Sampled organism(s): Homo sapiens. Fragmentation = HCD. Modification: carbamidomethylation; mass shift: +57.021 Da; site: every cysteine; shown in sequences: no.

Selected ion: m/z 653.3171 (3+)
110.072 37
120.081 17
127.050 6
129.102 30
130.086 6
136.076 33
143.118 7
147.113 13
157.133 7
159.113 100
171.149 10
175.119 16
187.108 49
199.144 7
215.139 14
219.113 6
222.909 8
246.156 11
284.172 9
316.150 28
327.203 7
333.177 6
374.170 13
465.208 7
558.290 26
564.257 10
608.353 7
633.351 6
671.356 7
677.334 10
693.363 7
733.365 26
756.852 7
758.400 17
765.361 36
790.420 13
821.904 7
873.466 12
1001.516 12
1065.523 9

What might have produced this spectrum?
SVELPETHQM[Oxidation]LLQTCR (confidence 0.90)

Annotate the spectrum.
159.113 (a2) | 187.108 (b2) | 110.072 (imm(H)) | 765.361 (y12++) | 316.150 (b3) | 733.365 (y12-CH4SO++) | 175.119 (y1) | 790.420 (y6) | 1001.516 (y8-CH4SO) | 873.466 (y7-CH4SO) | 677.334 (y5) | 564.257 (y4) | 1065.523 (y8) | 465.208 (internal-PETH) | 756.852 (y12-NH3++) | 821.904 (y13++)

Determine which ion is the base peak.
You are looking at a2 at m/z 159.113, which corresponds to the first 2 residues (SV), charge 1+, minus CO.